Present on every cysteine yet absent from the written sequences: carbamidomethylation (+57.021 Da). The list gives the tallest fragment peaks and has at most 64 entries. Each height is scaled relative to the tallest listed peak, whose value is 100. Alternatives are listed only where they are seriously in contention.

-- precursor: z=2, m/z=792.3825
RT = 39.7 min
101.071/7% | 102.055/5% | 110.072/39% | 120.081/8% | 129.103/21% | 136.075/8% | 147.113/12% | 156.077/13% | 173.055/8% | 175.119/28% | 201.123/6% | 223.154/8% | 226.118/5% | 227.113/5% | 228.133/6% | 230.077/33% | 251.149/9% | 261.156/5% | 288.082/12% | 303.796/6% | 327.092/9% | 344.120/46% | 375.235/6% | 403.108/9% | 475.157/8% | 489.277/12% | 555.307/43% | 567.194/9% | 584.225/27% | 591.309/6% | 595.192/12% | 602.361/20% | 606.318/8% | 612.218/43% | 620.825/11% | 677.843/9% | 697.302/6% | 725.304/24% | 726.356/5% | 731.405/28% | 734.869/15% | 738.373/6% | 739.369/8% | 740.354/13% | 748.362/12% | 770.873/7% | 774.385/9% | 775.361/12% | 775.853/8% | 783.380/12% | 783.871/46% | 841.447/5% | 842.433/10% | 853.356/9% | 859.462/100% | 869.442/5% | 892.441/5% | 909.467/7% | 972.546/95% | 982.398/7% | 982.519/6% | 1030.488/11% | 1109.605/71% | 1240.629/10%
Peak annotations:
175.119,y1
375.235,y3
489.277,y4
602.361,y5
731.405,y6
859.462,y7
972.546,y8
1109.605,y9
555.307,y9²⁺
620.825,y10²⁺
677.843,y11²⁺
734.869,y12²⁺
230.077,b2
344.120,b3
475.157,b4
612.218,b5
725.304,b6
853.356,b7
982.398,b8
841.447,y7-H2O
842.433,y7-NH3
726.356,y12-NH3²⁺
327.092,b3-NH3
595.192,b5-NH3
584.225,a5
783.380,prec-H2O²⁺
783.871,prec-NH3²⁺
201.123,int. SL
223.154,int. HI-CO
228.133,int. LN
251.149,int. HI
101.071,Q immonium
102.055,E immonium
110.072,H immonium
Call: DNNMHIQELNSLR (confidence 0.99)
Modifications: none
Theoretical neutral mass: 1582.7522 Da
Bonds covered: 11 of 12

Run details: The sample is from Actinia fragacea. Conditions of this sample: extract: SDT buffer protein extract, trypsin digest. Digestion of the proteins employed trypsin. Instrument = Q Exactive HF; fragmentation = HCD.